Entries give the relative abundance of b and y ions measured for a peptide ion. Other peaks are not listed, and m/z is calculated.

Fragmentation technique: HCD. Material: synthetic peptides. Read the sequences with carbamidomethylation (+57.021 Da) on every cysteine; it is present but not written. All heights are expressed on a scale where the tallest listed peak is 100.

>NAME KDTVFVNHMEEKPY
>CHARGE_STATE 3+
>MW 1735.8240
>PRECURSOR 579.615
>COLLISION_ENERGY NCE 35
      No.      mass       int Annotation
        1   182.081         7        y1
        2   244.129         9        b2
        3   279.134       100        y2
        4   333.161         1     y5 2+
        5   345.177         2        b3
        6   398.681         1     y6 2+
        7   407.229         4        y3
        8   444.245         2        b4
        9   467.210         5     y7 2+
       10   471.246         4     b8 2+
       11   524.232         2     y8 2+
       12   536.271         2        y4
       13   536.766         1     b9 2+
       14   573.766         1     y9 2+
       15   591.314         2        b5
       16   601.287         2    b10 2+
       17   647.300         4    y10 2+
       18   665.314         2        y5
       19   665.808         1    b11 2+
       20   690.382         1        b6
       21   696.834         1    y11 2+
       22   729.856         1    b12 2+
       23   747.358         1    y12 2+
       24   796.355         3        y6
       25   804.425         2        b7
       26   804.872         2    y13 2+
       27   933.413         1        y7
       28   941.484         1        b8
       29  1047.456         1        y8
       30  1072.524         1        b9
       31  1146.525         1        y9
       32  1201.567         1       b10

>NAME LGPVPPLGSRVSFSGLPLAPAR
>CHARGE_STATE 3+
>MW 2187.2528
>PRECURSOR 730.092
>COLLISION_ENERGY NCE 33
      No.      mass       int Annotation
        1   171.113         3        b2
        2   175.119        17        y1
        3   268.166         8        b3
        4   312.695        40     y6 2+
        5   343.209        16        y3
        6   367.234         6        b4
        7   414.246        19        y4
        8   487.793         2    b10 2+
        9   527.330        11        y5
       10   537.327         2    b11 2+
       11   580.843         4    b12 2+
       12   624.383       100        y6
       13   726.404        10    b15 2+
       14   782.946         6    b16 2+
       15   794.488        11        y8
       16   881.520        10        y9
       17  1028.589         5       y10
       18  1038.092         6    y21 2+
       19  1115.621         5       y11
       20  1214.689         4       y12
       21  1564.885         5       b16

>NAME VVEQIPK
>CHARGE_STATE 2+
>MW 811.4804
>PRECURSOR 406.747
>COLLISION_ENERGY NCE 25
      No.      mass       int Annotation
        1   147.113         2        y1
        2   199.144        27        b2
        3   244.166        43        y2
        4   328.187         1        b3
        5   357.213         2     y6 2+
        6   357.250         4        y3
        7   456.245         3        b4
        8   485.308         7        y4
        9   569.329         1        b5
       10   614.351       100        y5
       11   713.419        46        y6

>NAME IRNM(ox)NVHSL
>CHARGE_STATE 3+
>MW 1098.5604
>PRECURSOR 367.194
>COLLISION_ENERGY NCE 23
      No.      mass       int Annotation
        1   110.071        15 immonium H
        2   132.102         8        y1
        3   192.621         3     b3 2+
        4   219.134        16        y2
        5   266.139        12     b4 2+
        6   270.192        13        b2
        7   285.156         1     y5 2+
        8   323.160         5     b5 2+
        9   356.193        29        y3
       10   372.695         2     b6 2+
       11   384.235        37        b3
       12   415.695         6     y7 2+
       13   441.224        10     b7 2+
       14   455.261        21        y4
       15   484.740        28     b8 2+
       16   493.745       100     y8 2+
       17   531.271        12        b4
       18   569.304        20        y5
       19   645.314         8        b5
       20   716.340         2        y6
       21   744.382         7        b6

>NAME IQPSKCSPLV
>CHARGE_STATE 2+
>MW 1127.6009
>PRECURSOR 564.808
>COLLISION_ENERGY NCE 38
      No.      mass       int Annotation
        1   118.086        12        y1
        2   231.170        10        y2
        3   242.150        67        b2
        4   328.223        28        y3
        5   415.255         9        y4
        6   444.236        16     y8 2+
        7   575.286         7        y5
        8   703.381        12        y6
        9   790.413        15        y7
       10   887.466       100        y8

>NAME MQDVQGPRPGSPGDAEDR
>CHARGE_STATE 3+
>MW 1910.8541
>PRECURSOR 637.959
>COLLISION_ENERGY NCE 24
      No.      mass       int Annotation
        1   175.119         3        y1
        2   260.106        19        b2
        3   375.133        12        b3
        4   380.167         4     y7 2+
        5   474.202         7        b4
        6   490.226         3        y4
        7   602.260         5        b5
        8   627.297        18    y12 2+
        9   655.808        35    y13 2+
       10   711.825         3    b14 2+
       11   719.837        37    y14 2+
       12   769.371        44    y15 2+
       13   826.885       100    y16 2+
       14   890.914        16    y17 2+
       15  1000.433         3       y10

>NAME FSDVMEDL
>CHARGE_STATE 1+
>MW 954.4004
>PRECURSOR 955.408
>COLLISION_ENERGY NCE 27
      No.      mass       int Annotation
        1   235.108        10        b2
        2   247.129        13        y2
        3   350.135       100        b3
        4   449.203        50        b4
        5   507.212        27        y4
        6   580.244        24        b5
        7   709.286        14        b6

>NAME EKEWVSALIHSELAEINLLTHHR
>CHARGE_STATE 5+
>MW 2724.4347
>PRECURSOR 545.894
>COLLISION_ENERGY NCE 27
      No.      mass       int Annotation
        1   175.119         3        y1
        2   225.122         2     y3 2+
        3   258.145         3        b2
        4   275.646         3     y4 2+
        5   312.178         5        y2
        6   332.188         5     y5 2+
        7   336.671         2     b5 2+
        8   387.187         2        b3
        9   388.730         4     y6 2+
       10   445.751        13     y7 2+
       11   449.237         6        y3
       12   502.293        12     y8 2+
       13   550.284        13        y4
       14   557.297        16    y14 3+
       15   566.815        12     y9 2+
       16   573.267        13        b4
       17   594.992        14    y15 3+
       18   602.333        10    y10 2+
       19   632.687        29    y16 3+
       20   656.366        35    y17 3+
       21   658.875         4    y11 2+
       22   663.369        10        y5
       23   672.335         5        b5
       24   685.376       100    y18 3+
       25   705.357         4    b12 2+
       26   718.399         4    y19 3+
       27   723.397         3    y12 2+
       28   761.899         3    b13 2+
       29   766.913        14    y13 2+
       30   776.453         4        y6
       31   797.417         2    b14 2+
       32   835.442        18    y14 2+
       33   861.938         3    b15 2+
       34   890.495         5        y7
       35   891.984         3    y15 2+

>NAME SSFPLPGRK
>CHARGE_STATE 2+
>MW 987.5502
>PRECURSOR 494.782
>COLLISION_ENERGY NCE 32
      No.      mass       int Annotation
        1   147.113         1        y1
        2   175.071         6        b2
        3   229.148         3     y4 2+
        4   285.690         2     y5 2+
        5   303.214         1        y2
        6   322.140         2        b3
        7   334.216        30     y6 2+
        8   360.235         2        y3
        9   407.750        16     y7 2+
       10   419.193         3        b4
       11   451.266         1     y8 2+
       12   457.288        64        y4
       13   532.277         1        b5
       14   570.372        12        y5
       15   667.425       100        y6
       16   814.493         5        y7
       17   842.452         1        b8
       18   901.525         1        y8

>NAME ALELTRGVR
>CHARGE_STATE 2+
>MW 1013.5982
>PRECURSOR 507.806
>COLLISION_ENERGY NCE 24
      No.      mass       int Annotation
        1   175.119       100        y1
        2   185.128        24        b2
        3   314.171        19        b3
        4   331.209        15        y3
        5   351.224        94     y6 2+
        6   684.404        63        b6
        7   701.442        19        y6
        8   840.494        82        b8

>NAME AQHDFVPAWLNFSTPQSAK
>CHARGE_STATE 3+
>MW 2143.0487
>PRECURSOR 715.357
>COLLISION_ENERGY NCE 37
      No.      mass       int Annotation
        1   147.113         8        y1
        2   200.103         2        b2
        3   218.150         4        y2
        4   305.182        25        y3
        5   337.162        11        b3
        6   398.193         4     b7 2+
        7   433.241         4        y4
        8   433.711         2     b8 2+
        9   452.189        24        b4
       10   526.751         3     b9 2+
       11   530.293       100        y5
       12   583.293         2    b10 2+
       13   599.257        38        b5
       14   631.341        19        y6
       15   698.326        73        b6
       16   718.373        35        y7
       17   795.378         4        b7
       18   865.441        19        y8
       19   866.416        35        b8
       20   979.484        24        y9
       21  1052.495        11        b9
       22  1092.568         4       y10
       23  1278.648         1       y11
       24  1279.622         1       b11